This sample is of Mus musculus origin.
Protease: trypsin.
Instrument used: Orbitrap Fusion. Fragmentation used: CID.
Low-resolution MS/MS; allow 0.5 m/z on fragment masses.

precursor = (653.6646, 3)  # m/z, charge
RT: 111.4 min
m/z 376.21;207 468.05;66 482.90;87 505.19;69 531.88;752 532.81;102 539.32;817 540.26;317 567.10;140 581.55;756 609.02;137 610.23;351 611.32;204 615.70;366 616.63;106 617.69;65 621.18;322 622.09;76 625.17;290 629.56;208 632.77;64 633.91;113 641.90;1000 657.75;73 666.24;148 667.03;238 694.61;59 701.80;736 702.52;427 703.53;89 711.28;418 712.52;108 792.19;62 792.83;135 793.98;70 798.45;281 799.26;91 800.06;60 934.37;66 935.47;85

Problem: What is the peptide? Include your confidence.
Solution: [+229.1629]-S[+79.9663]WHDVQVSTAYK[+229.1629]
Probability: 99%

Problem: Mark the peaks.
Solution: 376.21 y1; 539.32 y2; 610.23 y3; 711.28 y4; 798.45 y5; 934.37 b5; 531.88 b6++; 581.55 b7++; 625.17 b8++; 792.83 b11++; 482.90 b6-H3PO4++; 615.70 b8-H2O++; 666.24 b9-H2O++; 701.80 b10-H2O++; 621.18 parent-H3PO4+++; 540.26 y2 isotope; 799.26 y5 isotope

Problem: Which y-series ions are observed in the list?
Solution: y1, y2, y3, y4 and y5.

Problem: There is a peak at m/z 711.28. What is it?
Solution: Assignment for m/z 711.28: y4, i.e. the last 4 residues (TAYK), charge 1+.

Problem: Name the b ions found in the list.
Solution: b5, b6, b7, b8 and b11.